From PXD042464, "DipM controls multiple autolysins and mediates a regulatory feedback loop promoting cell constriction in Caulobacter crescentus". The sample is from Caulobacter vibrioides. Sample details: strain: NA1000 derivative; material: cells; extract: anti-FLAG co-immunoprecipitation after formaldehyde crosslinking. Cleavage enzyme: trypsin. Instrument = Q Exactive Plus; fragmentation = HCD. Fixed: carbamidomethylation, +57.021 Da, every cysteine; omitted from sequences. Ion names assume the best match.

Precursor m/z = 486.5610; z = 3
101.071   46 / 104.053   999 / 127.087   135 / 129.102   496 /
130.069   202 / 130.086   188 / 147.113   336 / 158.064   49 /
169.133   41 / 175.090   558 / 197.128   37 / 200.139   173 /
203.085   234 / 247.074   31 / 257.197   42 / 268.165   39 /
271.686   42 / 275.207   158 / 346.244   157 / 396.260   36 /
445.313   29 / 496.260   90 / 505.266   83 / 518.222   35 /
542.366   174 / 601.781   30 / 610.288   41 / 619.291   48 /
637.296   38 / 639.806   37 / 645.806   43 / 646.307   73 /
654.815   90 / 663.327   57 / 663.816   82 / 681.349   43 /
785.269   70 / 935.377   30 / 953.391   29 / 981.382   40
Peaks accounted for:
* 147.113 = y1 +K
* 275.207 = y2 +K
* 346.244 = y3 +A
* 445.313 = y4 +V
* 542.366 = y5 +P
* 271.686 = y5(2+)
* 681.349 = y6 +D[Cation:Al]
* 505.266 = y9(2+) +SLQ
* 663.816 = y12(2+) +AMD
* 203.085 = b2 +MA
* 129.102 = y1-H2O
* 130.086 = y1-NH3
* 257.197 = y2-H2O
* 496.260 = y9-H2O(2+)
* 619.291 = y11-H2O(2+)
* 654.815 = y12-H2O(2+)
* 175.090 = a2
* 169.133 = PV-CO internal
* 197.128 = PV internal
* 200.139 = AK internal
* 247.074 = MD internal
* 268.165 = PVA internal
* 396.260 = PVAK internal
* 101.071 = immonium Q
* 104.053 = immonium M
Candidate: MAMDSLQDPVAKK with an aluminium ion in place of three protons (+23.958 Da) (unlocalised) (confidence 0.90)
Source protein: Soluble lytic murein transglycosylase SdpA (sdpA, A0A0H3C7P1)